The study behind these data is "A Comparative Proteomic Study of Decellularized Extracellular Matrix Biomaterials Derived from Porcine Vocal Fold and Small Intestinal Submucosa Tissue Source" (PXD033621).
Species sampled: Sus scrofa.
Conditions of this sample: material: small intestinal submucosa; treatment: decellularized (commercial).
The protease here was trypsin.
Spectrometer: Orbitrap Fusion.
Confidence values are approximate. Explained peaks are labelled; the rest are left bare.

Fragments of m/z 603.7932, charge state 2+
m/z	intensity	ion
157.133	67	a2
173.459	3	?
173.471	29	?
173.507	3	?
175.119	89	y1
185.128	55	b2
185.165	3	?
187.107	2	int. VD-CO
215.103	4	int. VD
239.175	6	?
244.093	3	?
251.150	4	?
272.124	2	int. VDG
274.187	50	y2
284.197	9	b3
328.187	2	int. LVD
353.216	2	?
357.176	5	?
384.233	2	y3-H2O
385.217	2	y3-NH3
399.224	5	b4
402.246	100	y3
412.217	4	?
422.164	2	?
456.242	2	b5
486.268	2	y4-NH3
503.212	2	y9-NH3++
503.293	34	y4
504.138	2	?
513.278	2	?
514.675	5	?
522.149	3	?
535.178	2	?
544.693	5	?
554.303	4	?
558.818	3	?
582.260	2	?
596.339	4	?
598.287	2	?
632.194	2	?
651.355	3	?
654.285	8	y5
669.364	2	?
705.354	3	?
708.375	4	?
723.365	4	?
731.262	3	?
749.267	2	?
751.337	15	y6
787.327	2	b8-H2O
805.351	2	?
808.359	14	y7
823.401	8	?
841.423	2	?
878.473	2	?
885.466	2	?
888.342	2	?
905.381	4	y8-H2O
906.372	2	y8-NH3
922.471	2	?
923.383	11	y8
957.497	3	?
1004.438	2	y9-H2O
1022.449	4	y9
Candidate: ALVDGPC[Trioxidation]TQVR
Conf.: fairly high
Intensity explained: 78%
Cleavages seen: 9 of 10
Neutral mass: 1205.572 Da
Order not shown by the fragments: A1-L2